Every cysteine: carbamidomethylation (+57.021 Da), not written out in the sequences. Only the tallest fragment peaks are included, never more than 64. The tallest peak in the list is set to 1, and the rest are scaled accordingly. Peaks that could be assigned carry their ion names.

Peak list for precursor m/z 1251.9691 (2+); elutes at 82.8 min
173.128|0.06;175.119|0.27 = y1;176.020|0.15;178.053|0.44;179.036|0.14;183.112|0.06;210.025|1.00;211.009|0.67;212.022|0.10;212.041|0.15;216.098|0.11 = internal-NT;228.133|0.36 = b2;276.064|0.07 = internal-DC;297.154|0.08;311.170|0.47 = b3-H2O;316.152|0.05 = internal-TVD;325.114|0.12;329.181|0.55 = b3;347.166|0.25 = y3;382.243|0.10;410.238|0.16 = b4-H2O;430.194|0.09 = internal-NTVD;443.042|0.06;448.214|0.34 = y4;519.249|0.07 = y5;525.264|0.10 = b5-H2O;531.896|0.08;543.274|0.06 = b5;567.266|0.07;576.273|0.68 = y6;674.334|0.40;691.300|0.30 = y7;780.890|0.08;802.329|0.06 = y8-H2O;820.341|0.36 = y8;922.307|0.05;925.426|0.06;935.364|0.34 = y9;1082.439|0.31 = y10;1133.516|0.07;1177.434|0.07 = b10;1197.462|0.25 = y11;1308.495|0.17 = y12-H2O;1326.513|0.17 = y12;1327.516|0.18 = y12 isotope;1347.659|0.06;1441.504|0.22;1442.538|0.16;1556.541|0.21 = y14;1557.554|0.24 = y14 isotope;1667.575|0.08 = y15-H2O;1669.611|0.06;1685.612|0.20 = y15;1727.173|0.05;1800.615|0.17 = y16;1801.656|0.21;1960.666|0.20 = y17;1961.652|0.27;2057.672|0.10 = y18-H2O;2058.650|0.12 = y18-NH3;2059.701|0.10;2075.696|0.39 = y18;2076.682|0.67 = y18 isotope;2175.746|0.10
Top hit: INTVDCDEDDEDFDEDGATGDR [very high]
PTMs: only the fixed ones; Monoisotopic mass: 2501.9249 Da; Mass error: -0.5 ppm; Share of listed intensity explained: 61%; Cleavages seen: 18 of 21; Stretches of unproven order: I1-N2, G20-D21

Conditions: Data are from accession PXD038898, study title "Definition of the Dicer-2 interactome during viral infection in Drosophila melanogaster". Sample source (organism): Drosophila melanogaster. The study maps in vivo protein partners of Dicer-2 in adult fruit flies by anti-GFP immunoprecipitation and mass spectrometry. Dicer-2 null flies complemented with wild-type, helicase-mutant or RNase III-mutant GFP::Dicer-2 were compared with control lines (wild-type and GFP-expressing) after mock (TRIS) or Drosophila C virus injection, in triplicate. Sample details: material: whole adult flies; extract: anti-GFP immunoprecipitate. Protein digestion was performed with trypsin. Instrument of acquisition: Q Exactive.